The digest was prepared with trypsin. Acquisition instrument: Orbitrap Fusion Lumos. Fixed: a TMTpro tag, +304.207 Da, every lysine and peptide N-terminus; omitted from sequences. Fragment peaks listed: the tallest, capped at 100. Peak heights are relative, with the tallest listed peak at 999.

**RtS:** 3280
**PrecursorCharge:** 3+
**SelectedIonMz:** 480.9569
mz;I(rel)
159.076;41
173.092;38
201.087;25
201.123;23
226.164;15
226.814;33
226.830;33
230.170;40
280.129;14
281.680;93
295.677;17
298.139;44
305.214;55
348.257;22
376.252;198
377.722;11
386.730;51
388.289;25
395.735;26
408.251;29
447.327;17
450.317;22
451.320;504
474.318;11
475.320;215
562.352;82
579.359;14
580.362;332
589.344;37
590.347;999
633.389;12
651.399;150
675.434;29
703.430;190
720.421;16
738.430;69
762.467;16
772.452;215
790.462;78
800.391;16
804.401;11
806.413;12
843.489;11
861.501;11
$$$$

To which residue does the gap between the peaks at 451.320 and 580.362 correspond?
Gap 129.042: glutamate (E), residue mass 129.043.

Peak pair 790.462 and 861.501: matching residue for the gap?
Gap 71.039: alanine (A), residue mass 71.037.

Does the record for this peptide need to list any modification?
No, none.

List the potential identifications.
AVDLSAEK
Confidence in the match: firm
Runners-up: -

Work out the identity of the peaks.
451.320 y1, 226.164 y1^2, 580.362 y2, 651.399 y3, 738.430 y4, 376.252 b1, 475.320 b2, 590.347 b3, 703.430 b4, 790.462 b5, 861.501 b6, 281.680 y2-H2O^2, 633.389 y3-H2O, 720.421 y4-H2O, 772.452 b5-H2O, 843.489 b6-H2O, 348.257 a1, 447.327 a2, 562.352 a3, 675.434 a4, 762.467 a5, 159.076 internal-SA, 173.092 internal-AE-CO, 201.087 internal-AE, 201.123 internal-LS, 305.214 whole tag

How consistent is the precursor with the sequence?
The deviation from the calculated m/z of 480.9566 is +0.5 ppm.